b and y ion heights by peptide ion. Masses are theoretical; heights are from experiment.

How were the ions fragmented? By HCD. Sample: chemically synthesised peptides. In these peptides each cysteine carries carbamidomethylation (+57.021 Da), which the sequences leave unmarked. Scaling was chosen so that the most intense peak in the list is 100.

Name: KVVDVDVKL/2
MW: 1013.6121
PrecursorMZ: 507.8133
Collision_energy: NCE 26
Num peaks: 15
132.102 9 y1
228.171 38 b2
260.197 45 y2
327.239 13 b3
359.265 83 y3
442.266 23 b4
474.292 9 y4
541.334 15 b5
573.361 17 y5
656.361 100 b6
688.388 21 y6
755.430 83 b7
787.456 72 y7
883.525 9 b8
886.524 36 y8

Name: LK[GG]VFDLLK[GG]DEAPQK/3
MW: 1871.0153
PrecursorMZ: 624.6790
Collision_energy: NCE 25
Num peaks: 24
147.113 22 y1
356.229 27 b2
372.224 48 y3
415.742 9 b6^2
443.261 27 y4
455.298 13 b3
465.238 54 y7^2
521.780 31 y8^2
572.304 26 y5
578.322 24 y9^2
593.353 30 b8^2
602.366 11 b4
650.867 14 b9^2
687.331 100 y6
709.370 8 y11^2
715.388 8 b10^2
717.393 34 b5
750.906 23 b11^2
758.904 31 y12^2
830.477 63 b6
863.462 15 b13^2
879.973 20 y13^2
929.469 63 y7
943.561 44 b7

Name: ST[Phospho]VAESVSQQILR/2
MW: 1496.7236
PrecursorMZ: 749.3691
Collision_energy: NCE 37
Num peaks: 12
175.119 26 y1
269.053 6 b2
288.203 12 y2
401.287 9 y3
529.346 13 y4
657.404 12 y5
744.436 77 y6
843.505 31 y7
930.537 94 y8
1059.579 82 y9
1130.616 100 y10
1229.685 9 y11

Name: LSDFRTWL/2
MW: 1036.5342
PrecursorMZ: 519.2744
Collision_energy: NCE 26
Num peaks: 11
132.102 21 y1
201.123 32 b2
453.727 5 b7^2
463.219 5 b4
575.330 9 y4
619.320 5 b5
720.367 6 b6
722.398 30 y5
837.425 87 y6
906.447 24 b7
924.457 100 y7

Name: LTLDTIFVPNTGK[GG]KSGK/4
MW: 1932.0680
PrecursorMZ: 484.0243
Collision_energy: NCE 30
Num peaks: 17
204.134 2 y2
215.139 5 b2
291.166 2 y3
344.193 5 y9^3
419.261 1 y4
443.250 3 b4
467.259 5 y8^2
515.786 100 y9^2
544.298 9 b5
565.320 11 y10^2
638.854 10 y11^2
657.382 3 b6
718.421 3 y6
804.450 2 b7
819.468 6 y7
933.511 4 y8
1030.564 10 y9

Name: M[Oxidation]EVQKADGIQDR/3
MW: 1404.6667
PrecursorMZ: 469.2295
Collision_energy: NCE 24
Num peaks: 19
175.119 28 y1
266.148 4 y4^2
277.085 36 b2
290.146 4 y2
352.172 3 y6^2
376.154 19 b3
409.689 13 b7^2
418.204 86 y3
451.738 26 y8^2
515.767 35 y9^2
565.302 100 y10^2
588.310 45 y5
616.285 6 b11^2
629.823 37 y11^2
632.307 4 b5
703.344 29 b6
774.374 25 y7
875.393 14 b8
902.469 10 y8

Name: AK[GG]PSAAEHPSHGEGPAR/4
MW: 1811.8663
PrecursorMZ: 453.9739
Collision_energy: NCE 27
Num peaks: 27
314.182 9 b2
348.837 3 y10^3
362.180 4 y7^2
400.230 6 y4
405.696 1 y8^2
409.867 1 b11^3
439.209 2 y13^3
453.725 2 b8^2
454.223 40 y9^2
468.220 2 y14^3
500.571 100 y15^3
522.752 6 y10^2
523.246 3 b15^3
529.273 1 y5
569.304 1 b5
581.284 2 y16^3
586.294 6 y6
587.273 4 y11^2
622.792 7 y12^2
658.311 16 y13^2
701.827 27 y14^2
707.329 1 b13^2
723.353 3 y7
750.353 3 y15^2
769.384 1 b7
810.385 2 y8
907.438 6 y9

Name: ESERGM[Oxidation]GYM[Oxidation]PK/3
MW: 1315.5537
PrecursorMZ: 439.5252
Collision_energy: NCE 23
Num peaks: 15
147.113 3 y1
217.082 2 b2
244.166 33 y2
277.636 4 y4^2
306.147 6 y5^2
379.664 9 y6^2
391.201 36 y3
408.175 7 y7^2
486.225 68 y8^2
550.747 48 y9^2
554.264 17 y4
594.263 31 y10^2
611.286 100 y5
758.321 2 y6
815.343 8 y7

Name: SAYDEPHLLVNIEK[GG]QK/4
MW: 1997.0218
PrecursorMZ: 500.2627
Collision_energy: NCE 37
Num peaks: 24
147.113 15 y1
159.076 68 b2
275.171 29 y2
322.140 7 b3
380.222 4 y5^2
400.664 3 b7^2
437.167 4 b4
457.206 6 b8^2
513.748 3 b9^2
517.309 100 y3
646.352 76 y4
668.391 5 y10^2
716.917 6 y11^2
759.436 25 y5
800.321 7 b7
838.952 3 y13^2
873.479 20 y6
913.405 13 b8
972.547 10 y7
1026.489 14 b9
1085.631 9 y8
1125.557 8 b10
1198.715 5 y9
1239.600 5 b11

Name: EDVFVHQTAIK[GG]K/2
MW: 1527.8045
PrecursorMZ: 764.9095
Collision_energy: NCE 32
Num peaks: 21
147.113 25 y1
245.077 46 b2
344.145 73 b3
389.251 69 y2
470.272 48 y7^2
491.214 29 b4
502.335 17 y3
519.806 10 y8^2
590.282 8 b5
593.341 27 y9^2
642.875 25 y10^2
674.420 32 y5
727.341 17 b6
802.478 29 y6
855.400 21 b7
939.537 100 y7
956.447 17 b8
1027.484 27 b9
1038.605 33 y8
1140.568 27 b10
1185.674 20 y9

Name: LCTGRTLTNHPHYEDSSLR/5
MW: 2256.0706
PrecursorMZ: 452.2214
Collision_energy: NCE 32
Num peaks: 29
175.119 69 y1
274.122 18 b2
288.203 62 y2
375.235 100 y3
414.195 3 y10^3
435.204 3 y7^2
462.267 98 y4
463.567 6 b12^3
503.733 27 y8^2
523.587 3 y13^3
552.259 47 y9^2
577.294 94 y5
577.790 5 b10^2
599.278 9 b15^3
620.789 3 y10^2
626.317 12 b11^2
628.310 16 y16^3
661.993 20 y17^3
677.810 6 y11^2
689.340 17 b6
694.846 11 b12^2
706.337 51 y6
728.334 8 y12^2
869.400 48 y7
898.413 4 b15^2
1006.459 13 y8
1017.515 9 b9
1103.512 15 y9
1154.573 3 b10

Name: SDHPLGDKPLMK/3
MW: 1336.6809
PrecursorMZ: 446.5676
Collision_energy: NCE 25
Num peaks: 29
147.113 36 y1
203.066 18 b2
244.649 29 y4^2
278.153 16 y2
308.696 12 y5^2
340.125 46 b3
361.659 1 b7^2
366.210 2 y6^2
391.237 7 y3
394.720 6 y7^2
425.706 6 b8^2
437.178 4 b4
451.262 5 y8^2
474.233 3 b9^2
488.290 66 y4
499.789 100 y9^2
530.775 47 b10^2
550.262 9 b5
568.318 50 y10^2
596.295 26 b11^2
607.283 7 b6
616.385 6 y5
625.832 9 y11^2
722.310 32 b7
731.412 2 y6
788.433 13 y7
850.405 9 b8
901.518 8 y8
998.570 5 y9

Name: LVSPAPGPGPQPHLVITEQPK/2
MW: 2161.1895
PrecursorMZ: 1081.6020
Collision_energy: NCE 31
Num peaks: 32
147.113 3 y1
213.160 7 b2
244.166 36 y2
300.192 9 b3
372.224 4 y3
397.245 2 b4
468.282 4 b5
501.267 3 y4
602.314 8 y5
622.356 1 b7
693.891 2 y12^2
715.398 7 y6
770.928 26 y14^2
799.438 8 y15^2
814.467 5 y7
847.965 100 y16^2
883.483 4 y17^2
927.551 3 y8
932.010 18 y18^2
975.526 12 y19^2
1161.663 13 y10
1348.737 3 b14
1386.774 5 y12
1443.795 3 y13
1447.806 3 b15
1540.848 8 y14
1560.890 2 b16
1597.870 5 y15
1694.922 15 y16
1790.980 2 b18
1863.012 2 y18
1919.039 1 b19